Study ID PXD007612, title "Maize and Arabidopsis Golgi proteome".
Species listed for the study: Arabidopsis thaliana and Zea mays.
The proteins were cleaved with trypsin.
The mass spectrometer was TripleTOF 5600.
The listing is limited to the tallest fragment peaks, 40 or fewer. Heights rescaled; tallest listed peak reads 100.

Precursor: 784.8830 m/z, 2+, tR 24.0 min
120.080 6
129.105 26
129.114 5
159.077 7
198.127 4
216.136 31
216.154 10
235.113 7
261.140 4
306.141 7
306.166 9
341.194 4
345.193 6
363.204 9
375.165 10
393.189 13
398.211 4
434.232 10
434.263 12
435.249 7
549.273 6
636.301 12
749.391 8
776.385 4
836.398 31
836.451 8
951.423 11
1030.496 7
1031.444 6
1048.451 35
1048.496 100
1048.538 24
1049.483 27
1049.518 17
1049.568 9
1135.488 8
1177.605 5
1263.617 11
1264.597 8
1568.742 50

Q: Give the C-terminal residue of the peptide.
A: Arginine [R].

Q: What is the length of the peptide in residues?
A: A total of 15 residues.

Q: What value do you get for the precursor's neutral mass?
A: Subtract 1.00728 from the m/z and multiply the result by 2: 1567.751 Da.

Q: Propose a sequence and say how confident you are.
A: SAFSKPDSLSDATSR
Match confidence: 0.99

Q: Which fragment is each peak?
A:
120.080: imm. F
129.114: imm. R
159.077: b2
198.127: int(SK-H2O)
216.136: int(SK)
235.113: int(FS)
306.141: b3
345.193: y3-H2O
363.204: y3
375.165: b4-H2O
393.189: b4
434.232: y4
549.273: y5
636.301: y6
749.391: y7
776.385: precursor-NH3++
836.398: y8
951.423: y9
1030.496: y10-H2O
1031.444: y10-NH3
1048.496: y10
1049.483: y10 isotope
1135.488: b11
1263.617: y12
1568.742: precursor

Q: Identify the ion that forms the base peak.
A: m/z 1048.496 = y10; the last 10 residues (PDSLSDATSR), charge 1+.

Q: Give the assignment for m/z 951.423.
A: The peak at m/z 951.423 is assigned to y9, which represents the last 9 residues (DSLSDATSR), charge 1+.

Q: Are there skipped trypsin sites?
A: Zero missed sites.